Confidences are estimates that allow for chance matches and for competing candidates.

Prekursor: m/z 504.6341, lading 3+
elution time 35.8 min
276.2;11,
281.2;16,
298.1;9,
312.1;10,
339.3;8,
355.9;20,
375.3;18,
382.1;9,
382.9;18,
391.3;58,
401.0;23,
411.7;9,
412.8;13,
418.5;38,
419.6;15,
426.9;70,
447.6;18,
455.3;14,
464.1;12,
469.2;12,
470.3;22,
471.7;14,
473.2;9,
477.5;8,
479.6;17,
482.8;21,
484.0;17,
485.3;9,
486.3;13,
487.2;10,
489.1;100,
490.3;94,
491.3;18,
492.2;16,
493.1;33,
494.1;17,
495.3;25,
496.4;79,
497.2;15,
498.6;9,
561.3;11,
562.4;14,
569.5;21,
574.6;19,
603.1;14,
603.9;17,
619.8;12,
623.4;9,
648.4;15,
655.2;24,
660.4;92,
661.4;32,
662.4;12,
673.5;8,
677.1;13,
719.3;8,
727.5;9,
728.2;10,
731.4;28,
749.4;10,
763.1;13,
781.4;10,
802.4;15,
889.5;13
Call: KRPQISAAGLDISR - 0.99
Chemical formula: C64H114N22O20
Explained intensity: 29%
Bonds covered: 6 of 13
Measured neutral mass: 1510.880 Da
Order not fixed by the main ion series: K1-I5, L10-D11, I12-R14
Matched peaks:
- 660.4: y6
- 426.9: b8^2
- 391.3: b7^2
- 661.4: y6 13C
- 731.4: y7
- 569.5: b11^2
- 355.9: b6^2
- 375.3: y3
- 802.4: y8
- 455.3: b9^2
- 889.5: y9
- 781.4: b7
- 623.4: b5

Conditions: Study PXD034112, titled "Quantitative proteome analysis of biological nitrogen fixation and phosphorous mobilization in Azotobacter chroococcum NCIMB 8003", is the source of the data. The sample: organism: Azotobacter chroococcum; strain: NCIMB 8003; material: cells. For digestion, trypsin was used. Tandem mass spectra were obtained on Orbitrap Fusion by means of CID fragmentation. Fragment m/z values are accurate only to about 0.5.